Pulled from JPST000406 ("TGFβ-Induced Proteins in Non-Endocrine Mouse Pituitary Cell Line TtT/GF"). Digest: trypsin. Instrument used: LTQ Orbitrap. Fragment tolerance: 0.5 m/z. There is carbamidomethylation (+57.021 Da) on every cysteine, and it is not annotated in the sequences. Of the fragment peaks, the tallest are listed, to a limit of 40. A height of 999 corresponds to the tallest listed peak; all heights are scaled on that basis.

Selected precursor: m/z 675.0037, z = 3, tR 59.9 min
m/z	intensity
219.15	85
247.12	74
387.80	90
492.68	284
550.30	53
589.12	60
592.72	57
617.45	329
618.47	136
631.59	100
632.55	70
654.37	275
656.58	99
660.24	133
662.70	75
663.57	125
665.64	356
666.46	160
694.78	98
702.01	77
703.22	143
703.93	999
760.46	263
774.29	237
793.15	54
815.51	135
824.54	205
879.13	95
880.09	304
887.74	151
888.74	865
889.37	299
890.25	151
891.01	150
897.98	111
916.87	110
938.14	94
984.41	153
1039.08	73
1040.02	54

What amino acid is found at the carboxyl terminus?
Residue: lysine (K).

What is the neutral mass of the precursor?
Mass (neutral) 2021.989 Da, computed as (m/z − 1.00728) × 3.

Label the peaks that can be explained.
219.15 is a2; 247.12 is b2; 387.80 is y7²⁺; 492.68 is y9²⁺; 617.45 is b5; 618.47 is b5 13C; 660.24 is y6-NH3; 703.93 is y13²⁺; 760.46 is y14²⁺; 774.29 is y7 or b14²⁺; 815.51 is y15-H2O²⁺; 824.54 is y15²⁺; 880.09 is y16-H2O²⁺; 888.74 is y16²⁺; 984.41 is y9

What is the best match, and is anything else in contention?
FVEQLGSYDPLPNSHGEK[+6.0201]
Confidence in the match: 99%
Lower-ranked matches: none

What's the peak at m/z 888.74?
At m/z 888.74: y16²⁺, corresponding to the last 16 residues (EQLGSYDPLPNSHGEK), charge 2+.

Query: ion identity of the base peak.
The peak at m/z 703.93 belongs to y13²⁺, i.e. the last 13 residues (GSYDPLPNSHGEK), charge 2+.